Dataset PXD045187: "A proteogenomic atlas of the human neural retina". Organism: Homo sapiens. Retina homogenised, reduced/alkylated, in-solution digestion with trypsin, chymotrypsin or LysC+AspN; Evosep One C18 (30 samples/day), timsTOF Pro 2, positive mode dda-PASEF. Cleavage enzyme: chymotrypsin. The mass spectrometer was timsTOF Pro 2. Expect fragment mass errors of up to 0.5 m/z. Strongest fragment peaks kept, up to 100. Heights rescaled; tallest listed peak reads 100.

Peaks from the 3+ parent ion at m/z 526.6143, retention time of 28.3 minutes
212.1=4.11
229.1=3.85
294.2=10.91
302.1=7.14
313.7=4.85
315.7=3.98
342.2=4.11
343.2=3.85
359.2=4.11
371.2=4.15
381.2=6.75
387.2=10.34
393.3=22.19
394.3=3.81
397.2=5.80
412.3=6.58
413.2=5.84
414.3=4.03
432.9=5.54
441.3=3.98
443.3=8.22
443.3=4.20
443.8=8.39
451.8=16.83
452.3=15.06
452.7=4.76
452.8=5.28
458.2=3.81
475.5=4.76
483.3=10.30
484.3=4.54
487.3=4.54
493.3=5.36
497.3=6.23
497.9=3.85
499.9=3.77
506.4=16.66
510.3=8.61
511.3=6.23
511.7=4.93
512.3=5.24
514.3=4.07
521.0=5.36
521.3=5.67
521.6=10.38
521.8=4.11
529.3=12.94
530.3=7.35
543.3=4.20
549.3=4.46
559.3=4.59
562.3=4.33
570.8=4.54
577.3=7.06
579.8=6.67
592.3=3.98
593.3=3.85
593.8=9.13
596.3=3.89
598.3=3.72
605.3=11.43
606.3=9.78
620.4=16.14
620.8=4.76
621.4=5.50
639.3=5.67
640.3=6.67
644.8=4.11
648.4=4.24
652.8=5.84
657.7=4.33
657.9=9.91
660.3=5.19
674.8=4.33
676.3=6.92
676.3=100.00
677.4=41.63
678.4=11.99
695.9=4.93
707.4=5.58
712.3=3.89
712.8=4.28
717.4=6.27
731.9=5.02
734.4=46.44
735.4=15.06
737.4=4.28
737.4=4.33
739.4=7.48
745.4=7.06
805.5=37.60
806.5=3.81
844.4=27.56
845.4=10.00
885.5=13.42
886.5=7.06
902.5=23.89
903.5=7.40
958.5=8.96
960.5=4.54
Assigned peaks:
| m/z | ion |
|---|---|
| 294.2 | y2 +KF |
| 393.3 | y3 +V |
| 506.4 | y4 +I |
| 620.4 | y5 +N |
| 734.4 | y6 +N |
| 805.5 | y7 +A |
| 902.5 | y8 +P |
| 451.8 | y8^2 |
| 529.3 | b5 |
| 676.3 | b6 +F |
| 387.2 | b7^2 +P |
| 844.4 | b8 +A |
| 958.5 | b9 +N |
| 885.5 | y8-17 |
| 394.3 | y3+i |
| 677.4 | b6+i |
| 735.4 | y6+i |
| 806.5 | y7+i |
| 845.4 | b8+i |
| 886.5 | y8-17+i |
| 903.5 | y8+i |
Assignment: VKGEDFPANNIVKF - 0.99
Modified residues: none
Elemental formula: C73H112N18O21
Mass error: -2.5 ppm
Backbone bonds with an ion: 8 of 13
Species: Homo sapiens
Measured neutral mass: 1576.821 Da